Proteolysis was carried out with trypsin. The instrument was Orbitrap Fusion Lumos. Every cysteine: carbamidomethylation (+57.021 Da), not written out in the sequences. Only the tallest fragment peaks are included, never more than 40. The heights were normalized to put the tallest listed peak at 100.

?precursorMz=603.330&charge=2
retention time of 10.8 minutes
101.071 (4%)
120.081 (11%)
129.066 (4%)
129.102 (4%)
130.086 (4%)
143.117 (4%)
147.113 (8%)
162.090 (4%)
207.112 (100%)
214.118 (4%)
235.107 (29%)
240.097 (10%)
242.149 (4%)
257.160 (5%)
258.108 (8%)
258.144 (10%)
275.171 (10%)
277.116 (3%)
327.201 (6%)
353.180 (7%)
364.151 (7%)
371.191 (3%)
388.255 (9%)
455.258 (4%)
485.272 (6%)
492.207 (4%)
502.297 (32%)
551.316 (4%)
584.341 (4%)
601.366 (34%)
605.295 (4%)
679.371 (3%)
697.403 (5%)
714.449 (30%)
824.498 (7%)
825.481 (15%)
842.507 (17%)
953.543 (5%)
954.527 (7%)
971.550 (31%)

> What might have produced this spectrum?
  SFEQLVNLQK [very strong, 99%]

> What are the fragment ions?
101.071 imm Q
120.081 imm F
129.102 y1-H2O
130.086 y1-NH3
147.113 y1
207.112 a2
214.118 int(VN)
235.107 b2
240.097 int(EQ-H2O)
242.149 int(QL)
257.160 y2-H2O
258.108 int(EQ)
258.144 y2-NH3
275.171 y2
277.116 int(FE)
327.201 int(LVN)
353.180 int(EQL-H2O)
364.151 b3
371.191 int(EQL)
388.255 y3
455.258 int(QLVN)
485.272 y4-NH3
492.207 b4
502.297 y4
584.341 y5-NH3
601.366 y5
605.295 b5
714.449 y6
825.481 y7-NH3
842.507 y7
953.543 y8-H2O
954.527 y8-NH3
971.550 y8

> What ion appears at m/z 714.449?
Identity of m/z 714.449: y6 - the last 6 residues (LVNLQK), charge 1+.